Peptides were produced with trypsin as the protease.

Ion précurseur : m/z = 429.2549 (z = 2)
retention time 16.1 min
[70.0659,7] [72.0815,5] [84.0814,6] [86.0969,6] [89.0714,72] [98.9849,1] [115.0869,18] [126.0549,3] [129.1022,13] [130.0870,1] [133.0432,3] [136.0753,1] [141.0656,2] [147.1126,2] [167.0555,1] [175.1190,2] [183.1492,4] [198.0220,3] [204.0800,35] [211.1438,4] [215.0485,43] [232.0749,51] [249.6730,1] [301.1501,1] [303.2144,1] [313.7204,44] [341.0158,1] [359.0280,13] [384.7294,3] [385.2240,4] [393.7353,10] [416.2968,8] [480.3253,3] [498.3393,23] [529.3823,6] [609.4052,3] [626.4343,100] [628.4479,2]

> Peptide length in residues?
The peptide has 7 residues.

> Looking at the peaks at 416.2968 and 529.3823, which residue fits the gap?
They sit 113.0855 apart, and that matches leucine or isoleucine (L/I) (residue mass 113.0841).

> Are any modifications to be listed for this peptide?
Yes, the peptide bears carbamidomethylation on C2.

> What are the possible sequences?
  AC[+57.0215]PLIRK (confident)

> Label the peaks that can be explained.
immonium P (70.0659); immonium K-17 (84.0814); immonium L/I (86.0969); y1-18 (129.1022); y1-17 (130.0870); immonium C(cam) (133.0432); y1 (147.1126); int PL-28 (183.1492); a2 (204.0800); int PL (211.1438); b2 (232.0749); y2 (303.2144); y5^2+ (313.7204); y6-17^2+ (385.2240); y6^2+ (393.7353); y3 (416.2968); int PLIR (480.3253); y4 (529.3823); y5-17 (609.4052); y5 (626.4343)

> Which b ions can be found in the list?
b2.

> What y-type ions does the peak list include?
y1, y2, y3, y4, y5 and y6.